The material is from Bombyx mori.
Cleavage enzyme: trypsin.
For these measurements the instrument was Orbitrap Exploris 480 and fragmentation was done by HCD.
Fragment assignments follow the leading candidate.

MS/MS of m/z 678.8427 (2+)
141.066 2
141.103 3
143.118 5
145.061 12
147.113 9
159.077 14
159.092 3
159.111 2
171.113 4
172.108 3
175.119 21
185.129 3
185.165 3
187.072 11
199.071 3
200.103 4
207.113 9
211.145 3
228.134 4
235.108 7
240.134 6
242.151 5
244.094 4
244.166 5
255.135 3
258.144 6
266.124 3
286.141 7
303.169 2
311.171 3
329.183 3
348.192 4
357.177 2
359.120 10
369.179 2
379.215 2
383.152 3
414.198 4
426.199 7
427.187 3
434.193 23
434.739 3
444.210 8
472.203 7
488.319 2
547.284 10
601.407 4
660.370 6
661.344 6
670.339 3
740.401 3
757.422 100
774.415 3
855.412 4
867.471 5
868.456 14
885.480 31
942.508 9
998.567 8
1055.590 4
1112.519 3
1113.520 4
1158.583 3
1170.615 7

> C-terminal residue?
Arginine, i.e. R.

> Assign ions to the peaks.
- int GI-28, 143.118
- int GS, 145.061
- a2, 159.077
- int GI, 171.113
- y1, 175.119
- b2, 187.072
- int PL, 211.145
- int IGS-18, 240.134
- int IQ, 242.151
- int AN(deam)G, 244.094
- int IGS, 258.144
- int N(deam)GI, 286.141
- int AN(deam)GI, 357.177
- b4, 359.120
- y7^2, 379.215
- int N(deam)GIQ, 414.198
- a5, 444.210
- b5, 472.203
- y5, 547.284
- y6, 660.370
- y7-17, 740.401
- y7, 757.422
- y8-18, 867.471
- y8-17, 868.456
- y8, 885.480
- y9, 998.567
- y10, 1055.590
- y11, 1170.615

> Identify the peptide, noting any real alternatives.
DAN(deam)GIQPLIGSDR (almost certain)